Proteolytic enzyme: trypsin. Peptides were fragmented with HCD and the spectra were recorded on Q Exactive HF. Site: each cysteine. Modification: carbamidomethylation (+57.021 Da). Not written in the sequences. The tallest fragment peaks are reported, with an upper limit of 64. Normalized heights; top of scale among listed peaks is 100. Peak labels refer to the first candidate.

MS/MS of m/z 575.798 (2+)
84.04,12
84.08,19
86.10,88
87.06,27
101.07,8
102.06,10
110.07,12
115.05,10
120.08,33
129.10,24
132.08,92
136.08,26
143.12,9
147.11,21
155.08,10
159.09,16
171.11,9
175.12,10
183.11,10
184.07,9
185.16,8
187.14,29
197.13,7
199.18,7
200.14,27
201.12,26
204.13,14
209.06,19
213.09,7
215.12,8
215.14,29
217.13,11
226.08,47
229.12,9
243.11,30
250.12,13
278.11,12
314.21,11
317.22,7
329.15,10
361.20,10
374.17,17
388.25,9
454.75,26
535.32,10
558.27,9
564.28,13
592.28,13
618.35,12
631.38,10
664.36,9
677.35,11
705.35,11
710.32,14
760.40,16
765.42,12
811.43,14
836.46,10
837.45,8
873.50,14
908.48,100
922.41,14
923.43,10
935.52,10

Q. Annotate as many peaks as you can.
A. 147.11 y1, 204.13 y2, 317.22 y3, 388.25 y4, 535.32 y5, 664.36 y6, 811.43 y7, 908.48 y8, 454.75 y8²⁺, 243.11 b2, 129.10 y1-H2O, 226.08 b2-NH3, 87.06 a1, 215.12 a2, 374.17 int PFE, 592.28 int PFEFA, 84.04 E-H2O immonium, 84.08 K-NH3 immonium, 86.10 L/I immonium, 101.07 Q immonium, 102.06 E immonium, 120.08 F immonium

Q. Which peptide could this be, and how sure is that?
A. NQPFEFALGK
Estimated probability: 0.99
Alternatives: n/a

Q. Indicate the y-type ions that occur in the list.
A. y1, y2, y3, y4, y5, y6, y7 and y8.

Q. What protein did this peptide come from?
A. Peptidyl-prolyl cis-trans isomerase (JAZ07_11950, A0A9E4N4L7, Candidatus Thiodiazotropha), residues 50 to 59.

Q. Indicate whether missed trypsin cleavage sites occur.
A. None.

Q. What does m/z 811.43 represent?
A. What appears at m/z 811.43 is y7, namely the last 7 residues (FEFALGK), charge 1+.